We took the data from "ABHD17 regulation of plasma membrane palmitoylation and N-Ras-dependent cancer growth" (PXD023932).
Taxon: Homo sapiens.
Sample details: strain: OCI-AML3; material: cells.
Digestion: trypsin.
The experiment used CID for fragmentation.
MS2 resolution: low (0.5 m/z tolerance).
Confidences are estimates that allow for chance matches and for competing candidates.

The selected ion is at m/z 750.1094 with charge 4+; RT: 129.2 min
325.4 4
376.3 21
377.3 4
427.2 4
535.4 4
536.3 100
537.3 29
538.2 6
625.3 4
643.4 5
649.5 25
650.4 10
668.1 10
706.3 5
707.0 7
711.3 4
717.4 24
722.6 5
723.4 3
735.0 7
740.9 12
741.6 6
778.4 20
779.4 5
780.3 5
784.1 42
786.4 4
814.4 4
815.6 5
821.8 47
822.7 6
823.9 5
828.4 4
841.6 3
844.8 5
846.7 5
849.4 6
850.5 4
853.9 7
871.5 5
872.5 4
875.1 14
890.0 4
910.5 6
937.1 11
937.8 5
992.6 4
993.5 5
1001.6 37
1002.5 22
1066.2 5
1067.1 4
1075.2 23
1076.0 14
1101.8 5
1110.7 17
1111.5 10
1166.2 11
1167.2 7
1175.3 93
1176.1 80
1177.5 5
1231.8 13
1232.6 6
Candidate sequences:
- TSAAQAIHPGC[+57.0215]GFLSENMEFAELC[+57.0215]K[+229.1629]: near certain, 99%
Calculated monoisotopic mass: 2996.4033 Da
Matched intensity: 52%
Backbone bonds with an ion: 11 of 24
Source protein: Methylcrotonoyl-CoA carboxylase subunit alpha, mitochondrial (MCCC1, Q96RQ3)
Taxon: Homo sapiens
Measured neutral mass: 2996.408 Da
Residues whose order the peaks leave open: T1-I7, P9-E16
Peak annotations:
376.3 y1
377.3 y1 13C
536.3 y2
537.3 y2 13C
625.3 b7-H2O
643.4 b7
649.5 y3
650.4 y3 13C
740.9 b15-H2O++
778.4 y4
779.4 y4 13C
780.3 b8
814.4 b16++
849.4 y5
871.5 b17++
937.1 b18++
1001.6 b19++
1075.2 b20++
1110.7 b21++
1166.2 b22-H2O++
1175.3 b22++
1231.8 b23++